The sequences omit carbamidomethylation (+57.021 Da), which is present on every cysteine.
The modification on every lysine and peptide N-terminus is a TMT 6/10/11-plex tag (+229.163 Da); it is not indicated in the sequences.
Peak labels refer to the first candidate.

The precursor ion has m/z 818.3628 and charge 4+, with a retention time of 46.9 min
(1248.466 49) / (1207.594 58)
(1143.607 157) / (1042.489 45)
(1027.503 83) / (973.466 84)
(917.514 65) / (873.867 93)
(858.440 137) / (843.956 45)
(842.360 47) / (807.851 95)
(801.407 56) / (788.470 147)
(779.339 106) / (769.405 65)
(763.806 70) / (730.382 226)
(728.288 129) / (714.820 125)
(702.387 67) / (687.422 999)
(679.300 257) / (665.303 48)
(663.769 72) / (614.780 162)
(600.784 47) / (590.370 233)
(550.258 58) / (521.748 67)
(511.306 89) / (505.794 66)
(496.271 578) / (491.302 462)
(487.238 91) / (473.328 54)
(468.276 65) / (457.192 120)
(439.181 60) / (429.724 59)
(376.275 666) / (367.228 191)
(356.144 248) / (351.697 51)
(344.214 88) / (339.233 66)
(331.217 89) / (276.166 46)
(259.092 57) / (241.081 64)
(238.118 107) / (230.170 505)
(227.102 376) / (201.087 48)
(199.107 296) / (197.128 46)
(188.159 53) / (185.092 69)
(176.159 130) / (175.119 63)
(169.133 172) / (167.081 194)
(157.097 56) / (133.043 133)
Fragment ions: immonium C(cam) (133.043) | internal PS-CO (157.097) | internal PS-H2O (167.081) | internal PV-CO (169.133) | internal PS (185.092) | internal PV (197.128) | internal TP (199.107) | internal EA (201.087) | internal EP (227.102) | whole tag (230.170) | internal EE-H2O (241.081) | internal EE (259.092) | a1+ (339.233) | y4++ (344.214) | internal PEE (356.144) | b1+ (367.228) | y1+ (376.275) | b5++ (429.724) | internal PEET (457.192) | a2+ (468.276) | b6++ (487.238) | y2+ (491.302) | b2+ (496.271) | b7-H3PO4++ (521.748) | b8-H3PO4++ (550.258) | y3+ (590.370) | b9-H3PO4++ (614.780) | b9++ (663.769) | b10-H3PO4++ (679.300) | y4+ (687.422) | a4+ (702.387) | b11-H3PO4++ (714.820) | b10++ (728.288) | b4+ (730.382) | b11++ (763.806) | b12-H3PO4++ (779.339) | y5+ (788.470) | b13-H3PO4++ (807.851) | b5+ (858.440) | y6+ (917.514) | b6+ (973.466) | b7-H3PO4+ (1042.489) | y8+ (1143.607)
Match: HEPHQDS[Phospho]GEEAEGCPSAPEETPVDK - 0.99
Mods: phosphorylation on S7; Monoisotopic mass: 3269.4226 Da; Intensity explained: 85%; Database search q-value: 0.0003; Source protein: Calmin (CLMN, Q96JQ2); Residues: 629-653; Organism: Homo sapiens; Observed mass: 3269.422 Da; Residues whose order the peaks leave open: P3-H4, S7-E9, E12-A17, P18-E19

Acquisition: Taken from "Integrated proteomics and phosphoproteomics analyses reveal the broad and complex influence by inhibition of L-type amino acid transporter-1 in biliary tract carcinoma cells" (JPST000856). The biological source of the sample is Homo sapiens. Experimental condition: strain: KKU-100; material: biliary tract cancer cells; extract: IMAC phosphopeptide enrichment. Digestion enzyme: trypsin. The instrument was Q Exactive.